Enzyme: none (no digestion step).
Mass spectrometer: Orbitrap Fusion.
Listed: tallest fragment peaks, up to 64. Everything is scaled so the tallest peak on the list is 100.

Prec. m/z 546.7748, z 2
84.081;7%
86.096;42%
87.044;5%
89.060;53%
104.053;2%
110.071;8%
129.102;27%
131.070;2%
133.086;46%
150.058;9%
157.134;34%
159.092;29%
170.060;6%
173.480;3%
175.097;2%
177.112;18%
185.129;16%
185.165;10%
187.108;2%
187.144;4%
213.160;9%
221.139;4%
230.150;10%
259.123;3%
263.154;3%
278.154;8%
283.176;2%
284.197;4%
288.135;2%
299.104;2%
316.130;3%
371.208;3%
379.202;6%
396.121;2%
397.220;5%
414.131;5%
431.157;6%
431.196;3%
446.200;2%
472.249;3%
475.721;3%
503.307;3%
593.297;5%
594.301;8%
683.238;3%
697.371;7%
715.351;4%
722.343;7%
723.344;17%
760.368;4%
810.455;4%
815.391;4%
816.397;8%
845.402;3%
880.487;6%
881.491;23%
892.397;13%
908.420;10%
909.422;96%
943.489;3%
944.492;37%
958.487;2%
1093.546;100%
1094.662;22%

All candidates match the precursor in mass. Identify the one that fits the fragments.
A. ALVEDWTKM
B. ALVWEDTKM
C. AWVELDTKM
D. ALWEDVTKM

ALWEDVTKM, choice D. Number of matched b and y ions: 9 for A, 9 for B, 6 for C and 11 for D.

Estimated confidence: high, 99%
Assigned peaks: K-NH3 immonium (84.08), L/I immonium (86.10), M immonium (104.05), y1 (150.06), a2 (157.13), W immonium (159.09), b2 (185.13), y2 (278.15), b3 (371.21), y3 (379.20), internal WED (431.16), y7-NH3++ (446.20), b8++ (472.25), y5 (593.30), y6 (722.34), b7 (815.39), y7 (908.42), b8 (943.49)